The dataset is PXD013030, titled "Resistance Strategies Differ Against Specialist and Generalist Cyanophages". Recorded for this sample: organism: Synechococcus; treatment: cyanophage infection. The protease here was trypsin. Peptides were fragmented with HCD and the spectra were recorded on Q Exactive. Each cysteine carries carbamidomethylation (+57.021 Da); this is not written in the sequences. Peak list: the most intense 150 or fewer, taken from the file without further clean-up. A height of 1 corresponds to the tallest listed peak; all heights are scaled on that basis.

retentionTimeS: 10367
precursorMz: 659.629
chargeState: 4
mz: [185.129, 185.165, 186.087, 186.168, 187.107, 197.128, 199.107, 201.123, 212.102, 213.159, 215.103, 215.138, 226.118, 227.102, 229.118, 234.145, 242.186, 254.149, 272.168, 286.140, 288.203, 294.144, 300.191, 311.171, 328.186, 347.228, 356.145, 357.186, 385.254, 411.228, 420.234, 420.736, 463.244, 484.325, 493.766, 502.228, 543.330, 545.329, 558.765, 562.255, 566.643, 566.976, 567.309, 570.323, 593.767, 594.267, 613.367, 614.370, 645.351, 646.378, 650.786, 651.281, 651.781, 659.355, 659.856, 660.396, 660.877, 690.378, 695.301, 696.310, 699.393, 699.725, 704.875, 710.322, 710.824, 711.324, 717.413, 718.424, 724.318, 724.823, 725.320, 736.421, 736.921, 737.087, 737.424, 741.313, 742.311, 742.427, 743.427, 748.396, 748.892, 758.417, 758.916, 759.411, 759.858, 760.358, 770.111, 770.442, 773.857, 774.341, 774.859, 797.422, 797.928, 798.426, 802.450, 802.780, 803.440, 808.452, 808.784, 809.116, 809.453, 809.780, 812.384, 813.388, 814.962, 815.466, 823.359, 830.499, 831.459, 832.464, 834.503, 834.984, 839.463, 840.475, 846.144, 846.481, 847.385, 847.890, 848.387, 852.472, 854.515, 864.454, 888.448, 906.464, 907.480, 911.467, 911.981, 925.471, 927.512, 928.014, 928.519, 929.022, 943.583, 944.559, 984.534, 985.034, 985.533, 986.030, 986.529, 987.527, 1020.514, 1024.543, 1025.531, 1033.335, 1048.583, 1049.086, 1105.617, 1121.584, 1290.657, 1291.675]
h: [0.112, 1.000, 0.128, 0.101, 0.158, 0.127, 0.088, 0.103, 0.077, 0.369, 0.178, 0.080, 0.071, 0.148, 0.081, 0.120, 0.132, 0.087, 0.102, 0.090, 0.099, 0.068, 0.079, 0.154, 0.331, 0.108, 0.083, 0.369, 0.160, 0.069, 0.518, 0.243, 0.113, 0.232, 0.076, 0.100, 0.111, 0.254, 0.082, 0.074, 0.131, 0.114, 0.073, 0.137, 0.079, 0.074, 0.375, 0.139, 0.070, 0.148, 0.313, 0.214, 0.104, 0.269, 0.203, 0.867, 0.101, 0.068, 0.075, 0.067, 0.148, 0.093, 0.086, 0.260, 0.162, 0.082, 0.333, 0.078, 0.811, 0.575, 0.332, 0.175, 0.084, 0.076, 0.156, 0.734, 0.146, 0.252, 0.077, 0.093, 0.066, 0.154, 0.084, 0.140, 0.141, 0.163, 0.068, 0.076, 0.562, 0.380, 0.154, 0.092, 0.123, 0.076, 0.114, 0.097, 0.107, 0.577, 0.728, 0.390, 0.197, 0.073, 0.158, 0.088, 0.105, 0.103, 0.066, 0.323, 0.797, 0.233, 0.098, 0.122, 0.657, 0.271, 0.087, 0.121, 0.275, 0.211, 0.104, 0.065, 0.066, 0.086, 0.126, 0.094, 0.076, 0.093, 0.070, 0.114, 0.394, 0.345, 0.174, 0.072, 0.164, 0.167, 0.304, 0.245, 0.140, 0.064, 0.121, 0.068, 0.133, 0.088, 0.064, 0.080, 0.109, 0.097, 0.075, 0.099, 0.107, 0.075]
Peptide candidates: {"VIDVLKNPQLAEEDKILATPTLSK": "99%"}
Modified residues: none
Intensity explained: 31%
Backbone bonds with an ion: 16 of 23
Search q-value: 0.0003
Precursor neutral mass: 2634.487 Da
Order not shown by the fragments: P8-Q9, A11-K15, P20-T21, S23-K24
Peak identities:
- a2, 185.165
- a2 isotope, 186.168
- b2, 213.159
- y2, 234.145
- a3, 300.191
- b3, 328.186
- y3, 347.228
- y5, 545.329
- y6, 646.378
- y19^3+, 699.393
- y19^3+ isotope, 699.725
- y7, 717.413
- y20^3+, 737.087
- y20^3+ isotope, 737.424
- y14^2+, 758.417
- y14^2+ isotope, 758.916
- y14^2+ 2nd isotope, 759.411
- y21^3+, 770.111
- y21^3+ isotope, 770.442
- y22^3+, 808.452
- y22^3+ isotope, 808.784
- y22^3+ 2nd isotope, 809.116
- y22^3+ 3rd isotope, 809.453
- y15^2+, 814.962
- y15^2+ isotope, 815.466
- y8, 830.499
- y23^3+, 846.144
- y23^3+ isotope, 846.481
- y17^2+, 927.512
- y17^2+ isotope, 928.014
- y17^2+ 2nd isotope, 928.519
- y17^2+ 3rd isotope, 929.022
- y9, 943.583
- y18^2+, 984.534
- y18^2+ isotope, 985.034
- y18^2+ 2nd isotope, 985.533
- y18^2+ 3rd isotope, 986.030
- y19^2+, 1048.583
- y19^2+ isotope, 1049.086